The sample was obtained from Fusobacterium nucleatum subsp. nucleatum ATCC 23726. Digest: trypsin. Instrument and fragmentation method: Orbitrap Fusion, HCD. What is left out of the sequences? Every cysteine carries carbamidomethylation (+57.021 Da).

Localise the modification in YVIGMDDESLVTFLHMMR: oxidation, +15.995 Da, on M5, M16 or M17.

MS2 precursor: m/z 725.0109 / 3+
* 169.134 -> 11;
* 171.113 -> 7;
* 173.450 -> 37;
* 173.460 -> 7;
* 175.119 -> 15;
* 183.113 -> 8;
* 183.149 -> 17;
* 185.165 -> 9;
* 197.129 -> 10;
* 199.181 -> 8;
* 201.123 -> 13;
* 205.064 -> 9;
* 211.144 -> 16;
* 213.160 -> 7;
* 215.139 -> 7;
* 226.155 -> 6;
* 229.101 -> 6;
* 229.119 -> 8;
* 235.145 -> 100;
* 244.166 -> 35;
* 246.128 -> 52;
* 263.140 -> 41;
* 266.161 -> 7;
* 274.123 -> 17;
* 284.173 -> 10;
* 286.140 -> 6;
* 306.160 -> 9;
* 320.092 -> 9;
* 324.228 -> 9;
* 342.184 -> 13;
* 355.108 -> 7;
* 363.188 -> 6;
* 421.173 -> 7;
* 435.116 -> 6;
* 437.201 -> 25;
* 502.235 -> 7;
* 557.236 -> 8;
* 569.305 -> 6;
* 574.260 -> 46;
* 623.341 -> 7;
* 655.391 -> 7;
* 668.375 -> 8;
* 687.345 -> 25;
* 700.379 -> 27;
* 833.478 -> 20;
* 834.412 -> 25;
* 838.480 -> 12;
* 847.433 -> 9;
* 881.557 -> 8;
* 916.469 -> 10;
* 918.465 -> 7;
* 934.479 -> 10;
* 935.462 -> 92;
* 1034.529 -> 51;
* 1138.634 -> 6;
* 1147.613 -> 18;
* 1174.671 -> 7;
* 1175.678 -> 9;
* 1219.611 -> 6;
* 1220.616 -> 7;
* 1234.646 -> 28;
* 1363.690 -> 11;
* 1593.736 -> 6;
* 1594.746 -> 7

Ion(s) y4 at 574.260, y7 at 935.462 and y8 at 1034.529: match for M5, no match for M16. Putting the modification on M5 matches y4 at 574.260, y7 at 935.462 and y8 at 1034.529; putting it on M17 does not. M5 is the site: YVIGM(ox)DDESLVTFLHMMR.

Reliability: 0.99
Fragment ions:
int IG	171.113
y1	175.119
int SL-H2O	183.113
int VI-CO	185.165
int SL	201.123
int GM(ox)	205.064
int VI	213.160
a2	235.145
b2	263.140
y2	306.160
int GM(ox)D	320.092
int GM(ox)DD	435.116
y3	437.201
y4-NH3	557.236
y4	574.260
y5	687.345
y6	834.412
y7	935.462
y8	1034.529
y9	1147.613
y10	1234.646
y11	1363.690
y13	1593.736
y13 isotope	1594.746